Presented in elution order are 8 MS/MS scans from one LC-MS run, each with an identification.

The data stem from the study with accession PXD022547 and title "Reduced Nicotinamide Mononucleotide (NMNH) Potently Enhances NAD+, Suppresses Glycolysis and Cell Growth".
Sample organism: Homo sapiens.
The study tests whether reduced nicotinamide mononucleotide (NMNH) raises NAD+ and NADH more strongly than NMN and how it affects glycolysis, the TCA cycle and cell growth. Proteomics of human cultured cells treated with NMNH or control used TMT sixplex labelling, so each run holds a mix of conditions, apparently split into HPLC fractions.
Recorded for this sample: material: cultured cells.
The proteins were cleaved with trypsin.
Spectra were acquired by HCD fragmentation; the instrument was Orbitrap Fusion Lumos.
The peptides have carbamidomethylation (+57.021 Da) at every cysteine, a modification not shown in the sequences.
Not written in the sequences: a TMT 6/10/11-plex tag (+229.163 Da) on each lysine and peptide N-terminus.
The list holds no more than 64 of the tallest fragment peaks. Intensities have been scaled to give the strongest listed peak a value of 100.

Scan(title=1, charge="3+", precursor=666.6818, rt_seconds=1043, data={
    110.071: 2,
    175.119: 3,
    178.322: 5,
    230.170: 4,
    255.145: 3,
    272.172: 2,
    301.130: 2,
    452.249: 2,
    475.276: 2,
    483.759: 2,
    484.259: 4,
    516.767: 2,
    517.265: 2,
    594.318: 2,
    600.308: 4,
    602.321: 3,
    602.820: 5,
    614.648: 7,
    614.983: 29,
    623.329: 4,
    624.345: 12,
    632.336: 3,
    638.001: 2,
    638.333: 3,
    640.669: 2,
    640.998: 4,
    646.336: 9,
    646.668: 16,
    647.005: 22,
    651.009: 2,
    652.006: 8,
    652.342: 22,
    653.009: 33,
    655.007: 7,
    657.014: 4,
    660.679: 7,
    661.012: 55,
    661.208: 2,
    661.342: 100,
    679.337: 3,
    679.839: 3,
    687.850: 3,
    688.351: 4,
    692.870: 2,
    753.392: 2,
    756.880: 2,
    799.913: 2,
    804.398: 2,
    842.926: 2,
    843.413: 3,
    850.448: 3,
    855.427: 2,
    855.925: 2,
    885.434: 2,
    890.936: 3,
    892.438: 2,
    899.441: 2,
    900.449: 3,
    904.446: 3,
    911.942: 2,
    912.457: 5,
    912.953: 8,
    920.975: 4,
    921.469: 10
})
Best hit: GSTQSGREGREPGPTPR, 90%
Mods: only the fixed ones
Theoretical neutral mass: 1997.0242 Da
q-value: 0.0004
From protein: Anion exchange protein 2 (SLC4A2, P04920)
What each peak is: 175.119 (y(1)), 230.170 (cleaved tag), 255.145 (y(2)-NH3), 272.172 (y(2)), 452.249 (b(7)(2+)), 475.276 (b(3)), 483.759 (y(9)(2+)), 516.767 (b(8)(2+)), 517.265 (b(8)(2+) isotope), 623.329 (b(10)(2+)), 624.345 (y(6)), 646.336 (y(12)-NH3(2+)), 660.679 (precursor-H2O(3+)), 661.012 (precursor-NH3(3+)), 661.342 (precursor-NH3(3+) isotope), 679.337 (b(11)-NH3(2+)), 679.839 (b(11)-NH3(2+) isotope), 687.850 (b(11)(2+)), 688.351 (b(11)(2+) isotope), 753.392 (y(7)), 804.398 (b(14)-H2O(2+)), 855.427 (b(15)-NH3(2+)), 855.925 (b(15)-NH3(2+) isotope), 912.457 (b(16)(2+)), 912.953 (b(16)(2+) isotope)

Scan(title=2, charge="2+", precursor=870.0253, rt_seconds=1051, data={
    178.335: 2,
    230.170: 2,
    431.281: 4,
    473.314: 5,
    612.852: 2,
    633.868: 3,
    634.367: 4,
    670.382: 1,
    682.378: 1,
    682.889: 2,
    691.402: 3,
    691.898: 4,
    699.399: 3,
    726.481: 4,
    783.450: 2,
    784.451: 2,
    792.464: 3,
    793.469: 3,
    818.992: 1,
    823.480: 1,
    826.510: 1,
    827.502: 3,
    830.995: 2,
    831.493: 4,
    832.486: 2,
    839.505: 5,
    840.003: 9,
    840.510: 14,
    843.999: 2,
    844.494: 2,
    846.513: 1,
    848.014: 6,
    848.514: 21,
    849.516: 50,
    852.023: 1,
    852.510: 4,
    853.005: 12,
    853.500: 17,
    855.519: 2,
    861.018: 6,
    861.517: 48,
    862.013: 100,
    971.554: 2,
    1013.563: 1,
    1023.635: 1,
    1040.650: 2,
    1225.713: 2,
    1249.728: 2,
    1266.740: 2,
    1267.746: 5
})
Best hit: SRPETGRPRPK, 90%
Mods: only the fixed ones
Theoretical neutral mass: 1738.0368 Da
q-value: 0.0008
What each peak is: 230.170 (cleaved tag), 633.868 (b(9)(2+)), 634.367 (b(9)(2+) isotope), 682.378 (b(10)(2+)), 699.399 (b(4)), 726.481 (y(4)), 861.018 (precursor-H2O(2+)), 861.517 (precursor-NH3(2+)), 1013.563 (b(7)), 1023.635 (y(7)-NH3), 1040.650 (y(7)), 1249.728 (y(9)-NH3), 1266.740 (b(9))

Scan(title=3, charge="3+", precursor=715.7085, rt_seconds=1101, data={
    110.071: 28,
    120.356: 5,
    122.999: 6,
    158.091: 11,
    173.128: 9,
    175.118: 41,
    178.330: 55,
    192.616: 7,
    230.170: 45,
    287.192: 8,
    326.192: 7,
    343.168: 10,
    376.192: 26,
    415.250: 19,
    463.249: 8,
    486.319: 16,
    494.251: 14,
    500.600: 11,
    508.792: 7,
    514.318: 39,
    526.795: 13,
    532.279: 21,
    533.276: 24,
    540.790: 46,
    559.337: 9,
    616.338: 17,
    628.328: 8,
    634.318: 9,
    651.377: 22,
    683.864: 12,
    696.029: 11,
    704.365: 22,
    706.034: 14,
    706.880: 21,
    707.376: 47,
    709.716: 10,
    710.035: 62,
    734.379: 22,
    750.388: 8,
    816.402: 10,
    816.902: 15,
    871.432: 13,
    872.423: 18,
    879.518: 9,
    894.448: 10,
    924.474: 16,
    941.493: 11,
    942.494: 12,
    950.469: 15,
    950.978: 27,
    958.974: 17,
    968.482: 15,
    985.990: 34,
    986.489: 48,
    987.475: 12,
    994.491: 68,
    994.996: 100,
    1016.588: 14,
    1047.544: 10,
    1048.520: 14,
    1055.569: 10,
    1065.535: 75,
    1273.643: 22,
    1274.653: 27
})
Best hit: GAGVHSGERPPHSLSSNAR, 99%
Mods: only the fixed ones
Theoretical neutral mass: 2144.1038 Da
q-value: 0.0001
From protein: N-alpha-acetyltransferase 30 (NAA30, Q147X3)
What each peak is: 110.071 (imm(H)), 158.091 (y(1)-NH3), 175.118 (y(1)), 230.170 (cleaved tag), 287.192 (b(1)), 326.192 (b(5)(2+)), 343.168 (y(3)-NH3), 415.250 (b(3)), 514.318 (b(4)), 532.279 (b(9)-NH3(2+)), 533.276 (y(10)(2+)), 540.790 (b(9)(2+)), 651.377 (b(5)), 704.365 (y(13)(2+)), 710.035 (precursor-NH3(3+)), 734.379 (y(7)), 816.402 (y(15)(2+)), 816.902 (y(15)(2+) isotope), 871.432 (y(8)), 894.448 (y(17)(2+)), 924.474 (b(8)), 968.482 (y(9)), 1048.520 (y(10)-NH3), 1065.535 (y(10))

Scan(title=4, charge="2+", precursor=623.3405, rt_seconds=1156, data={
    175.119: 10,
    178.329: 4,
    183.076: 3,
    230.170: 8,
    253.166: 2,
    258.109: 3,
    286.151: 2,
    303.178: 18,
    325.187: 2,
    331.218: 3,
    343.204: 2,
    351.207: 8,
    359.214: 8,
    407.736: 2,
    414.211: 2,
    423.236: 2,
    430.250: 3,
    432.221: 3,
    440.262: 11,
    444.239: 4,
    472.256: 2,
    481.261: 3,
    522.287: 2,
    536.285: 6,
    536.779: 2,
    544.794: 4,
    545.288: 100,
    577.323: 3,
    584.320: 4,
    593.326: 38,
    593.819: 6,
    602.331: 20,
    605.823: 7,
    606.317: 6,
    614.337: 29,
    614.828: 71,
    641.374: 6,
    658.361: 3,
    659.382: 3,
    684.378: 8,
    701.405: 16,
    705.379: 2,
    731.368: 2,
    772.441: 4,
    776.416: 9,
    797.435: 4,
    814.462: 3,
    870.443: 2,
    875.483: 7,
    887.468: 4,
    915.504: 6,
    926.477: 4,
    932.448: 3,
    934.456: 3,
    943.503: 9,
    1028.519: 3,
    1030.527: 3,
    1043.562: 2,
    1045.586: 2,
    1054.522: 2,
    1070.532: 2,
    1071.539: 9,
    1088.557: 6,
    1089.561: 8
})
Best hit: EADLREQR, 99%
Mods: only the fixed ones
Theoretical neutral mass: 1244.6676 Da
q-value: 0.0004
From protein: Mitotic interactor and substrate of PLK1 (MISP, Q8IVT2)
What each peak is: 175.119 (y(1)), 230.170 (cleaved tag), 258.109 (EQ internal), 286.151 (y(2)-NH3), 303.178 (y(2)), 331.218 (a(1)), 351.207 (y(5)(2+)), 359.214 (b(1)), 407.736 (b(5)(2+)), 414.211 (y(3)-H2O), 430.250 (b(2)), 432.221 (y(3)), 444.239 (y(7)(2+)), 472.256 (b(6)(2+)), 536.285 (b(7)(2+)), 614.337 (precursor-H2O(2+)), 614.828 (precursor-NH3(2+)), 658.361 (b(4)), 684.378 (y(5)-NH3), 701.405 (y(5)), 797.435 (b(5)-NH3), 814.462 (b(5)), 870.443 (y(7)-NH3), 887.468 (y(7)), 915.504 (a(6)), 926.477 (b(6)-NH3), 943.503 (b(6))

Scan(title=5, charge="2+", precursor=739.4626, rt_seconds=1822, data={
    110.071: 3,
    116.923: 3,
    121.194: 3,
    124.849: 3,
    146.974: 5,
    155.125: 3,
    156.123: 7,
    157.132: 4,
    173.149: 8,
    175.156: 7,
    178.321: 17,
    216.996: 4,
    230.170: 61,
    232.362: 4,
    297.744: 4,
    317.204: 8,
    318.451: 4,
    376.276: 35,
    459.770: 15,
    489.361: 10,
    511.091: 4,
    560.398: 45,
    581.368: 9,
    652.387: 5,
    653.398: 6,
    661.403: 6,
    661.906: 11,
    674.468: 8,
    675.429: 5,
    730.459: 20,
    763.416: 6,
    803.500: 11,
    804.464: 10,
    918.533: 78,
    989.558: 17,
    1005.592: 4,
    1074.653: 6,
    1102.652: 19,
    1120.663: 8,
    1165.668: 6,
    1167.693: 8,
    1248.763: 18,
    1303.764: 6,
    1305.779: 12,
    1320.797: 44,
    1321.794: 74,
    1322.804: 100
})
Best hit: SKEDALK, 99%
Mods: only the fixed ones
Theoretical neutral mass: 1476.9120 Da
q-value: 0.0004
From protein: Fibrous sheath CABYR-binding protein (FSCB, Q5H9T9)
What each peak is: 230.170 (cleaved tag), 317.204 (b(1)), 376.276 (y(1)), 459.770 (b(4)(2+)), 489.361 (y(2)), 560.398 (y(3)), 581.368 (y(6)(2+)), 674.468 (b(2)), 675.429 (y(4)), 730.459 (precursor-H2O(2+)), 803.500 (b(3)), 804.464 (y(5)), 918.533 (b(4)), 989.558 (b(5)), 1074.653 (a(6)), 1102.652 (b(6))

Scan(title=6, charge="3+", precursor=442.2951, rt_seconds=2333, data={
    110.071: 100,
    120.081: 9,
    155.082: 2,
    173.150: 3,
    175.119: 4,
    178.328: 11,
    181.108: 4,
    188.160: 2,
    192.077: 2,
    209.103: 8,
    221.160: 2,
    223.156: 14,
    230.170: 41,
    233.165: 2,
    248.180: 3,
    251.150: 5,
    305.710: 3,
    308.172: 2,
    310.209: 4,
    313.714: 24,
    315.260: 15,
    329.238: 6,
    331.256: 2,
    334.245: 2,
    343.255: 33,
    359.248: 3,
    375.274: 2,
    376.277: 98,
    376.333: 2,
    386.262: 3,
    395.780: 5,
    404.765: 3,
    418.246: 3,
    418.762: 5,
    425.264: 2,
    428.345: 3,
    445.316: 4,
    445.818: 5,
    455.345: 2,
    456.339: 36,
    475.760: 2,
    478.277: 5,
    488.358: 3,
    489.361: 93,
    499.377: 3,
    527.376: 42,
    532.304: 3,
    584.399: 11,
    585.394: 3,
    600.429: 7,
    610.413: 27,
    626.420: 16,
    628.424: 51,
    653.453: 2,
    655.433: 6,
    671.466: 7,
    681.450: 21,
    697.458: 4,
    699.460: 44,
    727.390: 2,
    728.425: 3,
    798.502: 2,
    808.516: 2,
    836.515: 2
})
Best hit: IIATAHIK, 99%
Mods: only the fixed ones
Theoretical neutral mass: 1323.8644 Da
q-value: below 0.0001
From protein: Proton-coupled zinc antiporter SLC30A1 (SLC30A1, Q9Y6M5)
What each peak is: 110.071 (imm(H)), 181.108 (AH-CO internal), 209.103 (AH internal), 223.156 (HI-CO internal), 230.170 (cleaved tag), 251.150 (HI internal), 313.714 (y(3)(2+)), 315.260 (a(1)), 343.255 (b(1)), 359.248 (y(1)-NH3), 376.277 (y(1)), 418.762 (b(6)(2+)), 428.345 (a(2)), 456.339 (b(2)), 489.361 (y(2)), 499.377 (a(3)), 527.376 (b(3)), 600.429 (a(4)), 610.413 (b(4)-H2O), 626.420 (y(3)), 628.424 (b(4)), 671.466 (a(5)), 681.450 (b(5)-H2O), 697.458 (y(4)), 699.460 (b(5)), 798.502 (y(5)), 836.515 (b(6))

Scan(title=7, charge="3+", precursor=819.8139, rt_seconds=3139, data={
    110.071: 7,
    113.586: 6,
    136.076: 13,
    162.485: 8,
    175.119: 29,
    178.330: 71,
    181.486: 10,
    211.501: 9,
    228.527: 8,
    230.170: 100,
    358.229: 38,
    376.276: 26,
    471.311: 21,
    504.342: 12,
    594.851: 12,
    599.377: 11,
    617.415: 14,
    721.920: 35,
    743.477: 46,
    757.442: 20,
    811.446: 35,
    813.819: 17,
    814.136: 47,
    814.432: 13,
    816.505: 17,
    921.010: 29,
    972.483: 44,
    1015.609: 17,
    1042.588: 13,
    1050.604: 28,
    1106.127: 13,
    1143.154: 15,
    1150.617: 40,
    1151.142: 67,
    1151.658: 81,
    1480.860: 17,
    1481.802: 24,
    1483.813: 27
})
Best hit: QLQEEDLKAQAQLQK, 99%
Mods: only the fixed ones
Theoretical neutral mass: 2456.4207 Da
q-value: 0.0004
From protein: Coiled-coil domain-containing protein 50 (CCDC50, Q8IVM0)
What each peak is: 230.170 (cleaved tag), 358.229 (b(1)), 376.276 (y(1)), 471.311 (b(2)), 504.342 (y(2)), 599.377 (b(3)), 617.415 (y(3)), 721.920 (b(8)(2+)), 743.477 (y(9)(2+)), 757.442 (b(9)(2+)), 813.819 (precursor-H2O(3+)), 814.136 (precursor-NH3(3+)), 816.505 (y(5)), 921.010 (b(12)(2+)), 972.483 (b(6)), 1015.609 (y(7)), 1050.604 (y(14)(2+))

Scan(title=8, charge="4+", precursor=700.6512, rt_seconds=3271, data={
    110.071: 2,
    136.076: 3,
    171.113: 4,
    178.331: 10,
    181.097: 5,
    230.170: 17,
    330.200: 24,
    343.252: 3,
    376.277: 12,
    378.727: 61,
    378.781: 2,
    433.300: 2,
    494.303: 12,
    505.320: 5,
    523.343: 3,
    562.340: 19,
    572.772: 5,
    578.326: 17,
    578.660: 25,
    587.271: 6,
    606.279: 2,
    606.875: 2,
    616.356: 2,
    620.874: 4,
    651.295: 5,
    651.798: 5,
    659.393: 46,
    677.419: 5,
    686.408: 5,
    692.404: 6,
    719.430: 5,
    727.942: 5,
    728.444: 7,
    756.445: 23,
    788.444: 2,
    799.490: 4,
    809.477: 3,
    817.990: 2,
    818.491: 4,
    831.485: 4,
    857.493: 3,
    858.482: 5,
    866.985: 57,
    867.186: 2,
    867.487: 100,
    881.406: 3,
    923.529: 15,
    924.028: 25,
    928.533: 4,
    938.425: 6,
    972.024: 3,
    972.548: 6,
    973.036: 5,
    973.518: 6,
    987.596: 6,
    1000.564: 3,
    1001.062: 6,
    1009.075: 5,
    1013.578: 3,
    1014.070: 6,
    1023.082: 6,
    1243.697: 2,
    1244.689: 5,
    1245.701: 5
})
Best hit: EKRDPGVITYDLPTPPGEK, 99%
Mods: only the fixed ones
Theoretical neutral mass: 2798.5787 Da
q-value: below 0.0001
From protein: Valine--tRNA ligase (VARS1, P26640)
What each peak is: 136.076 (imm(Y)), 230.170 (cleaved tag), 330.200 (y(4)(2+)), 376.277 (y(1)), 378.727 (y(5)(2+)), 494.303 (b(4)(2+)), 505.320 (y(2)), 562.340 (y(3)), 578.326 (b(11)(3+)), 578.660 (b(11)(3+) isotope), 620.874 (b(7)(2+)), 659.393 (y(4)), 677.419 (b(8)(2+)), 719.430 (b(9)-NH3(2+)), 727.942 (b(9)(2+)), 728.444 (b(9)(2+) isotope), 756.445 (y(5)), 809.477 (b(10)(2+)), 857.493 (y(6)), 858.482 (y(14)(2+)), 866.985 (b(11)(2+)), 867.487 (b(11)(2+) isotope), 923.529 (b(12)(2+)), 924.028 (b(12)(2+) isotope), 987.596 (b(4)), 1013.578 (b(14)-H2O(2+)), 1014.070 (b(14)-NH3(2+))